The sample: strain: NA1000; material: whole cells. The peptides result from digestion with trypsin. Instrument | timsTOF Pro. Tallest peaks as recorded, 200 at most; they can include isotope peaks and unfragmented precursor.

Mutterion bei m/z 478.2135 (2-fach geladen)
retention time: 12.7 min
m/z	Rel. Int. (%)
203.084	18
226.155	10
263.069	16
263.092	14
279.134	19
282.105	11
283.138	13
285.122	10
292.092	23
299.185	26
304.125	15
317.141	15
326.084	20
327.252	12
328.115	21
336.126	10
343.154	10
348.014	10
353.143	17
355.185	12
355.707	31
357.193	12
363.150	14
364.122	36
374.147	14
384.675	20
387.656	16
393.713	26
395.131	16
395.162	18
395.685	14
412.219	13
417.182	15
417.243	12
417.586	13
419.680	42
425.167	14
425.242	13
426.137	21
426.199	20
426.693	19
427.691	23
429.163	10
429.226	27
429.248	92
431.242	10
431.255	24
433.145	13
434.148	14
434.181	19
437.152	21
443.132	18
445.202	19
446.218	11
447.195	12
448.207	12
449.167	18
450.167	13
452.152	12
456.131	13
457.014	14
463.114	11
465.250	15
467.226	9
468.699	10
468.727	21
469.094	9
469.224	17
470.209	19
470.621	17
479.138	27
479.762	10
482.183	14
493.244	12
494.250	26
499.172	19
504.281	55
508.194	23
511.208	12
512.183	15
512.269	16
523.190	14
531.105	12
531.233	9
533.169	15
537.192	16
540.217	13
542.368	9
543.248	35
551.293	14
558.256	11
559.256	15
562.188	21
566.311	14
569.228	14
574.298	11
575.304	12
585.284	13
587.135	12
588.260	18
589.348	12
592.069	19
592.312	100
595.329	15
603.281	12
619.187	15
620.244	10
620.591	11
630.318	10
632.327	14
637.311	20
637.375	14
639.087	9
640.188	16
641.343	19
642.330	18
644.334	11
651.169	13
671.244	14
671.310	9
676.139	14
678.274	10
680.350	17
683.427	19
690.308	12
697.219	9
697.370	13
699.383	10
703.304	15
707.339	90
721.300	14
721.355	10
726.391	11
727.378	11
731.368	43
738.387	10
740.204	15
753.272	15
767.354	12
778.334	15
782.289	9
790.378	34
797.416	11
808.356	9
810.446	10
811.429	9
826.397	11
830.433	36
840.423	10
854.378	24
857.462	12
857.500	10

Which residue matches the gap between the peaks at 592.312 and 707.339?
Observed 115.027, residue mass 115.027, matched to aspartate (D).

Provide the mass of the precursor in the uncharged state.
954.412 Da = 2 × (m/z − 1.00728).

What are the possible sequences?
TM[Oxidation]DYPANK
Estimated confidence: very strong
Other contenders: none

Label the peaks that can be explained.
429.248 -> y4 | 592.312 -> y5 | 707.339 -> y6 | 854.378 -> y7 | 427.691 -> y7^2 | 364.122 -> b3 | 412.219 -> y4-17 | 690.308 -> y6-17 | 790.378 -> y7-64 | 336.126 -> a3 | 446.218 -> p-64^2

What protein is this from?
Acylamino-acid-releasing enzyme (CCNA_02065, A0A0H3C9P9), residues 66 to 73.

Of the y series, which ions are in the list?
y4, y5, y6 and y7.